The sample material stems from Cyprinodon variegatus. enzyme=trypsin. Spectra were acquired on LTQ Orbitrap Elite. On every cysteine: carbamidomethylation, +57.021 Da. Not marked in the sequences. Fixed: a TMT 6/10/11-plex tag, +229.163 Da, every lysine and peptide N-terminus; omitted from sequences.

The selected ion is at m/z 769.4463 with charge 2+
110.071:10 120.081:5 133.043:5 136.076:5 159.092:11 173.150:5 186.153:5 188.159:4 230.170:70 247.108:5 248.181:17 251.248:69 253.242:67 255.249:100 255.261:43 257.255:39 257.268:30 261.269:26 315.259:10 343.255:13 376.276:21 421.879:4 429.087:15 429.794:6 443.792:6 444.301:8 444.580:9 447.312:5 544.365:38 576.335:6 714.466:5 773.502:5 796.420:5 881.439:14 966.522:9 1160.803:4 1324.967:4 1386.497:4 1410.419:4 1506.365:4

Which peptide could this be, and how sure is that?
ITCGYGLPAK
Assignment confidence: very strong, 99%

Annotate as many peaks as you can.
133.043,immonium C(cam)
136.076,immonium Y
230.170,intact tag
315.259,a1
343.255,b1
376.276,y1
444.301,b2
447.312,y2
544.365,y3
576.335,a3
714.466,y5
881.439,b6